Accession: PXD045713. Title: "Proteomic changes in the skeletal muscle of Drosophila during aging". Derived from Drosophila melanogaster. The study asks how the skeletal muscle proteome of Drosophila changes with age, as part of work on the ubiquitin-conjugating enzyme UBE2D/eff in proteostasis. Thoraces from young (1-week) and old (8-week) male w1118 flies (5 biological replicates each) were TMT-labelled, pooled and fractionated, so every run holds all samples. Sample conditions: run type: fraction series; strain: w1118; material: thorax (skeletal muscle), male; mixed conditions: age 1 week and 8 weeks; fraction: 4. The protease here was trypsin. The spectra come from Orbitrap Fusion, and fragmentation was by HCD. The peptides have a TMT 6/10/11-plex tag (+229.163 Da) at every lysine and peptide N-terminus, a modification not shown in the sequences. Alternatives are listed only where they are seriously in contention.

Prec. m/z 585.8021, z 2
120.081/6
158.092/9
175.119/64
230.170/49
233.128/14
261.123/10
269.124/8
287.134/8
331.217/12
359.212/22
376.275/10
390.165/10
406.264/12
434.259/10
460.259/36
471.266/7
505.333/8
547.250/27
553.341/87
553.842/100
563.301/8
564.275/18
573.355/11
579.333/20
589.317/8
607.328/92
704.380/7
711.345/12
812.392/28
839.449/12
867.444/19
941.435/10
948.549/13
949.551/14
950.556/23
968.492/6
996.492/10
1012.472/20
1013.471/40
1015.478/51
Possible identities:
1) ETFPYER (99%)
Modified residues: only the fixed ones
Monoisotopic mass: 1169.5920 Da
Error: -2.0 ppm
Intensity explained: 54%
Bond coverage: 6 of 6
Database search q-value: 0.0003
Source protein: 5-aminolevulinate synthase (Alas, Q8T4G6)
Position in protein: 91-97
Taxon: Drosophila melanogaster
Residues the ladder does not order: none
Ions assigned:
120.081/6 (immonium F)
158.092/9 (y1-NH3)
175.119/64 (y1)
230.170/49 (cleaved tag)
233.128/14 (int(PY-CO))
261.123/10 (int(PY))
269.124/8 (none)
287.134/8 (y2-NH3)
331.217/12 (a1)
359.212/22 (b1)
376.275/10 (none)
390.165/10 (int(PYE))
406.264/12 (none)
434.259/10 (none)
460.259/36 (b2)
471.266/7 (none)
505.333/8 (none)
547.250/27 (y4-NH3)
553.341/87 (none)
553.842/100 (none)
563.301/8 (none)
564.275/18 (y4)
573.355/11 (none)
579.333/20 (a3)
589.317/8 (b3-H2O)
607.328/92 (b3)
704.380/7 (b4)
711.345/12 (y5)
812.392/28 (y6)
839.449/12 (a5)
867.444/19 (b5)
941.435/10 (none)
948.549/13 (none)
949.551/14 (none)
950.556/23 (none)
968.492/6 (a6)
996.492/10 (b6)
1012.472/20 (none)
1013.471/40 (none)
1015.478/51 (none)